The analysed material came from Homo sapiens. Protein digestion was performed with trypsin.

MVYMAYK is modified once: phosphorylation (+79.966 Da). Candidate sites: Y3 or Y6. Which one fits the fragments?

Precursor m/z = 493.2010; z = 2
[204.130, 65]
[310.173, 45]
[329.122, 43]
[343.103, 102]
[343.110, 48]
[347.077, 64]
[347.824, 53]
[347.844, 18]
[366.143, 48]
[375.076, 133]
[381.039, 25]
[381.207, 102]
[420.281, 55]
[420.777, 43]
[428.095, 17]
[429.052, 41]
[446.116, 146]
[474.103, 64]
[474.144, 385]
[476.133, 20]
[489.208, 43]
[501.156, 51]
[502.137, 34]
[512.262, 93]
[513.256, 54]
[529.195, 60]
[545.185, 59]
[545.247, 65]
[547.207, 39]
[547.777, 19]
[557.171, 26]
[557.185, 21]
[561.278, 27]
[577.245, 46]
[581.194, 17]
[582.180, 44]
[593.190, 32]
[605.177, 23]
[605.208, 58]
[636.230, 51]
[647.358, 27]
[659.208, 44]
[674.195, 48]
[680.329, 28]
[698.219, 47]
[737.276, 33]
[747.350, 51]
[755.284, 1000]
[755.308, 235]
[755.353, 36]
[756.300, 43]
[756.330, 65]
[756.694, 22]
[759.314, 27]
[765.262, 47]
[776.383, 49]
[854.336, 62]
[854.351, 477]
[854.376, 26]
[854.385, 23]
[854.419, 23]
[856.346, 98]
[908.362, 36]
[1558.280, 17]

Assigned site Y3: MVY(ph)MAYK. Supporting ion data: y3+ at 381.207, b3+ at 474.144 and y4+ at 512.262. Fit: Y3, not Y6.

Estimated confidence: confident
Marked peaks:
y2+: 310.173
internal VY(ph): 343.103
internal MAY: 366.143
internal Y(ph)M: 375.076
y3+: 381.207
internal Y(ph)MA: 446.116
b3+: 474.144
y4+: 512.262
internal VY(ph)MA: 545.185
b4+: 605.177
y5+: 755.284
y6+: 854.351